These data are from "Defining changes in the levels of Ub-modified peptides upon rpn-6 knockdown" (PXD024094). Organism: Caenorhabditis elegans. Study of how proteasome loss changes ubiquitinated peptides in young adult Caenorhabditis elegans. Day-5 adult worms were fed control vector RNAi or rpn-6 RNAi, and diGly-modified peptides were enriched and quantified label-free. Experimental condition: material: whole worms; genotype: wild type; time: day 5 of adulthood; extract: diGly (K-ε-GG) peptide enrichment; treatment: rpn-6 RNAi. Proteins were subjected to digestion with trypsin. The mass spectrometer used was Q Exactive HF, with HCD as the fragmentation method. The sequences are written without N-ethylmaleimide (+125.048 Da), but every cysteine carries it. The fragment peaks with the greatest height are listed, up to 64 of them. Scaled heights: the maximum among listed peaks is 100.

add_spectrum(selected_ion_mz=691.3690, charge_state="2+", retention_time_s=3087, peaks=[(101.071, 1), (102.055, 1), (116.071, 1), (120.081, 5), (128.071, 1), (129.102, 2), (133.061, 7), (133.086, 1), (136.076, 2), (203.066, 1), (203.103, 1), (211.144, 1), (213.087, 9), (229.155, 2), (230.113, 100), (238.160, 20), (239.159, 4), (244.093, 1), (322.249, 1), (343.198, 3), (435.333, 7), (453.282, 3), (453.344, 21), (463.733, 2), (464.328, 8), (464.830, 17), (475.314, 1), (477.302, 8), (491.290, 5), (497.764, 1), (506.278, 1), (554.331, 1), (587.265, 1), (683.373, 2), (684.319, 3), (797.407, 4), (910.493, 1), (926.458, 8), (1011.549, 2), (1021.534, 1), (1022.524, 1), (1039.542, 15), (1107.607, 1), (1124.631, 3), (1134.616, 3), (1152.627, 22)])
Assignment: K(gg)PLTENEIIPN - 0.99
PTMs: a diglycine remnant of ubiquitin on K1 | Monoisotopic mass: 1380.7249 Da | Precursor error: -1.0 ppm | Backbone bonds with an ion: 7 of 10 | Source protein: E3 ubiquitin-protein ligase CHIP (chn-1, G5ECY6) | Observed mass: 1380.723 Da | Order not shown by the fragments: K1-L3, N6-E7
Peak labels: y2 (230.113); b9 (1152.627); b8 (1039.542); y2-17 (213.087); b7 (926.458); y1 (133.061); y3 (343.198); b3 (453.282); b9-18 (1134.616); a9 (1124.631); internal PLTENE (684.319); b5 (683.373); a8 (1011.549); b7^2 (463.733); b4 (554.331); internal EN (244.093); b8-18 (1021.534); b8-17 (1022.524); internal PL (211.144); Imm-E (102.055)